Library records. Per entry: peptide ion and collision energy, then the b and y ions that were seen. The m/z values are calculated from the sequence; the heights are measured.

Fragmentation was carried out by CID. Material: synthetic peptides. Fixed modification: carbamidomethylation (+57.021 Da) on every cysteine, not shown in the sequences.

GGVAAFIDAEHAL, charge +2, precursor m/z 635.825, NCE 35
203.139 1 y2
214.119 2 b3
285.156 14 b4
328.156 14 y6++
340.198 10 y3
356.193 17 b5
458.232 6 y8++
469.241 9 y4
493.751 3 y9++
503.261 30 b6
529.269 2 y10++
534.759 17 b11++
540.278 18 y5
570.278 100 b12++
607.314 4 y12++
616.345 35 b7
655.305 42 y6
731.372 10 b8
768.389 48 y7
802.409 7 b9
915.457 55 y8
931.452 9 b10
986.494 68 y9
1068.511 5 b11
1139.548 4 b12

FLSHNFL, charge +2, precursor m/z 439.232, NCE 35
132.102 6 y1
261.160 28 b2
279.170 6 y2
348.192 1 b3
365.698 4 y6++
373.685 18 b6++
393.213 3 y3
485.251 3 b4
530.272 2 y4
599.294 11 b5
617.304 100 y5
730.388 10 y6
746.362 42 b6

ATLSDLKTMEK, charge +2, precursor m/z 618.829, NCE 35
276.155 5 y2
286.176 4 b3
373.208 8 b4
375.215 7 y6++
407.196 8 y3
415.735 4 b8++
432.728 6 y7++
476.244 24 y8++
481.255 4 b9++
488.235 12 b5
508.244 30 y4
532.786 100 y9++
545.776 6 b10++
583.310 57 y10++
601.319 61 b6
636.339 19 y5
729.414 6 b7
749.423 32 y6
830.462 8 b8
864.450 28 y7
951.482 58 y8
961.502 14 b9
1064.566 25 y9
1090.545 23 b10

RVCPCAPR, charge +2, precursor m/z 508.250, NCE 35
175.119 18 y1
256.177 7 b2
257.134 3 b4++
272.172 14 y2
337.149 3 b5++
343.209 7 y3
372.668 5 b6++
380.665 8 y6++
416.207 32 b3
421.194 6 b7++
430.199 13 y7++
503.239 26 y4
600.292 42 y5
673.291 27 b5
744.328 100 b6
760.323 41 y6
841.381 21 b7
859.391 59 y7

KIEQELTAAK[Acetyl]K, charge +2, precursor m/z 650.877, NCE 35
242.186 13 b2
280.674 1 y5++
314.669 5 b5++
317.218 41 y2
337.216 2 y6++
371.229 17 b3
388.255 21 y3
401.737 2 y7++
421.735 5 b7++
457.253 5 b8++
459.293 33 y4
499.287 5 b4
530.288 4 y9++
560.340 42 y5
577.824 16 b10++
586.830 20 y10++
628.330 28 b5
673.424 36 y6
741.414 17 b6
802.467 36 y7
842.462 14 b7
913.499 39 b8
930.525 46 y8
984.536 38 b9
1059.568 100 y9
1154.642 47 b10
1172.652 61 y10

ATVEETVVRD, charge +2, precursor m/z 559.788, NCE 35
173.092 2 b2
290.146 26 y2
389.214 25 y3
401.203 7 b4
424.211 2 y7++
473.746 21 y8++
488.283 14 y4
493.269 100 b9++
524.269 5 y9++
530.246 9 b5
589.330 16 y5
631.293 7 b6
718.373 17 y6
730.362 9 b7
829.430 12 b8
847.416 19 y7
946.484 9 y8
985.531 2 b9

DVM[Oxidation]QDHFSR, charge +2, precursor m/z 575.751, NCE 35
175.119 3 y1
215.103 5 b2
262.151 15 y2
362.138 10 b3
409.219 28 y3
468.703 100 y7++
490.197 3 b4
518.237 69 y8++
546.278 38 y4
605.224 5 b5
661.305 26 y5
742.282 10 b6
789.364 38 y6
889.351 10 b7
936.399 10 y7
976.383 5 b8

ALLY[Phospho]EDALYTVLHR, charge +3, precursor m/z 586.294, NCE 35
175.119 1 y1
185.128 3 b2
262.669 1 y4++
298.213 2 b3
312.178 1 y2
313.193 2 y5++
394.724 2 y6++
425.262 5 y3
451.266 3 y7++
486.785 4 y8++
524.330 6 y4
541.242 4 b4
544.298 5 y9++
608.820 5 y10++
625.378 4 y5
730.334 15 y11++
785.312 2 b6
786.877 100 y12++
788.441 6 y6
791.881 2 b13++
856.349 2 b7
969.433 3 b8

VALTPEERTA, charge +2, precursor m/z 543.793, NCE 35
171.113 4 b2
284.197 8 b3
347.204 2 y3
351.674 19 y6++
385.245 42 b4
402.198 6 y7++
458.740 25 y8++
476.246 2 y4
482.297 1 b5
494.259 3 y9++
499.269 14 b9++
605.289 2 y5
702.342 100 y6
740.383 2 b7
803.389 32 y7
896.484 1 b8
916.473 10 y8

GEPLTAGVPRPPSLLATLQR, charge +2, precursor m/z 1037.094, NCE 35
548.330 1 y10++
674.907 3 y12++
725.383 3 b8
752.952 3 y14++
788.470 3 y15++
838.994 1 y16++
944.062 100 y18++
950.039 2 b19++
978.537 6 b10
998.599 1 y9
1095.652 17 y10
1348.806 1 y12
1485.842 1 b15
1556.880 2 b16
1899.070 4 b19

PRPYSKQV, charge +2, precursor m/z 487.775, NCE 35
246.145 13 y2
254.161 25 b2
365.206 15 b6++
374.240 9 y3
429.235 99 b7++
439.248 5 y7++
461.272 6 y4
514.277 6 b4
601.309 7 b5
721.388 22 y6
729.404 100 b6